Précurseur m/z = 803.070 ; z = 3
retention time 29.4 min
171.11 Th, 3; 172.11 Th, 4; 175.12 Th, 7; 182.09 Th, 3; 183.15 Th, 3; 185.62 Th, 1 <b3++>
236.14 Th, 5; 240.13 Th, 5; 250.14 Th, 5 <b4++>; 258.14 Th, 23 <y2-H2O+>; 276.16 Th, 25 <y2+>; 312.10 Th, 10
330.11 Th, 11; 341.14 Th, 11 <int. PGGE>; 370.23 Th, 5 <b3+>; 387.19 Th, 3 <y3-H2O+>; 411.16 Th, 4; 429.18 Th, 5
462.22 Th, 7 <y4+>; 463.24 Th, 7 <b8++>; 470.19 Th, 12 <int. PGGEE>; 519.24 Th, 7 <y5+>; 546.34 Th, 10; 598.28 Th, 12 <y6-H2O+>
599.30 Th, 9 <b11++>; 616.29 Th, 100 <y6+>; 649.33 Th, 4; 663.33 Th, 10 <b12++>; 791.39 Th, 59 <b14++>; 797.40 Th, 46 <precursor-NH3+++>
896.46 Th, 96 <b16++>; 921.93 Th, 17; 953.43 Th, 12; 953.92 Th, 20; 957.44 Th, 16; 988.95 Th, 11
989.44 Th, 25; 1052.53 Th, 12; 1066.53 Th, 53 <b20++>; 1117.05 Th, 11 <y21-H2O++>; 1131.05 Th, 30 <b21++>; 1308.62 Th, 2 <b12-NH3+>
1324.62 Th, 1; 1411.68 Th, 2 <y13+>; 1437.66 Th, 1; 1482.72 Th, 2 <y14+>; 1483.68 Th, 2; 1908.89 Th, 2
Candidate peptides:
1) RGREPLSEASNQQQPLPGGEEK, probability 0.99
Modifications: none; Calculated monoisotopic mass: 2406.1888 Da; Intensity explained: 74%; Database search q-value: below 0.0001; Source protein: Anillin (Anln, Q8K298); Species: Mus musculus; Observed mass: 2406.188 Da; Order taken from the database: R1-R3, P5-E8, S10-N11, P15-L16, G19-E20

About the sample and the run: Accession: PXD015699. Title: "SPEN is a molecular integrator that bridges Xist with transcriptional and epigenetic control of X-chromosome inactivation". The specimen is from Mus musculus. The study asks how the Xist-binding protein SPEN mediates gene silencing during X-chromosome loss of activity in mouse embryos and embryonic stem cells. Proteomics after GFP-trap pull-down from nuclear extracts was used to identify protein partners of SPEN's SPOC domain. The peptides result from digestion with trypsin. MS instrument: Q Exactive HF-X | fragmentation: HCD.